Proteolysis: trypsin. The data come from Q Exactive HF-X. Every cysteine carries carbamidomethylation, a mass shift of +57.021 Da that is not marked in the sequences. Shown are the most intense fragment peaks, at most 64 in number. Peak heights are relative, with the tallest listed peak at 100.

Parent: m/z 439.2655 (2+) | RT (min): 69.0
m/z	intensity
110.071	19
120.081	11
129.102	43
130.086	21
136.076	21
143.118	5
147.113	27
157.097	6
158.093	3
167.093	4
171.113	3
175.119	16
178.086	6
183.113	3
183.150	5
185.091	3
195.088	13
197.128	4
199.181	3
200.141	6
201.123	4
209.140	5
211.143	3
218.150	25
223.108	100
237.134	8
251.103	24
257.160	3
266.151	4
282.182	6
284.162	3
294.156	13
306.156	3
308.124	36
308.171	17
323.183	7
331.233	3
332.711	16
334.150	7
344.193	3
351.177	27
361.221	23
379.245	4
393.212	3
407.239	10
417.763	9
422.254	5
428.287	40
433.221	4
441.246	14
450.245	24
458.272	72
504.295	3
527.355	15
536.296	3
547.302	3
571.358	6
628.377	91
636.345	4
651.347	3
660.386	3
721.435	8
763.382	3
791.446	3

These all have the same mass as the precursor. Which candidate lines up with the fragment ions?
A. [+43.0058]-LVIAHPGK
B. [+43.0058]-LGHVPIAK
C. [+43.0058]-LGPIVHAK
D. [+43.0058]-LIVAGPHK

Option: B; peptide: [+43.0058]-LGHVPIAK. Match counts for b and y ions: 4 for A, 13 for B, 7 for C and 4 for D.

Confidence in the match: 85%
Marked peaks: 110.071 -> H immonium | 129.102 -> a1 | 130.086 -> y1-NH3 | 147.113 -> y1 | 157.097 -> b1 | 200.141 -> y2-H2O | 201.123 -> y2-NH3 | 218.150 -> y2 | 282.182 -> PIA internal | 294.156 -> GHV internal | 323.183 -> a3 | 331.233 -> y3 | 332.711 -> y6++ | 351.177 -> b3 | 361.221 -> y7++ | 422.254 -> a4 | 428.287 -> y4 | 450.245 -> b4 | 527.355 -> y5 | 547.302 -> b5 | 660.386 -> b6 | 721.435 -> y7